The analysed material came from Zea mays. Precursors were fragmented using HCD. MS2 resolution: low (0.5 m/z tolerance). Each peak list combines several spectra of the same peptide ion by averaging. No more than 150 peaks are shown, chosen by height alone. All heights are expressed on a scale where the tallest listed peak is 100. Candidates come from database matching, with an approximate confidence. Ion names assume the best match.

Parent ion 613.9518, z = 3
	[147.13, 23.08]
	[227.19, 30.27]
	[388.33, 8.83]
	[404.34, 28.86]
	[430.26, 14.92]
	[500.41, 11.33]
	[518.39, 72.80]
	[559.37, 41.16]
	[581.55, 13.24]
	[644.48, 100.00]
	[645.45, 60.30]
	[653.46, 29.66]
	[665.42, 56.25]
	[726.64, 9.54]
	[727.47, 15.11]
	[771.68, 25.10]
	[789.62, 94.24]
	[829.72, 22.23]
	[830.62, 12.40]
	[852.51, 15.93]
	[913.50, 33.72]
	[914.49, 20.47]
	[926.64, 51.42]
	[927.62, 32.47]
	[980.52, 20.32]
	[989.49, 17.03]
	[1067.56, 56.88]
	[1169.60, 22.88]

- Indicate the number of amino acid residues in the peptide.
  16 residues.

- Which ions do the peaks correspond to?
  404.34 = y4; 500.41 = y5-H2O; 518.39 = y5; 644.48 = y11-H2O 2+ or a6; 665.42 = y6; 789.62 = y14 2+; 980.52 = y8; 989.49 = b9; 1067.56 = y9

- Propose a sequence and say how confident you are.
  YVGSQHTSEWFNTAGR (high)

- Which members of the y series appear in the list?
  y4, y5, y6, y8, y9 and y14.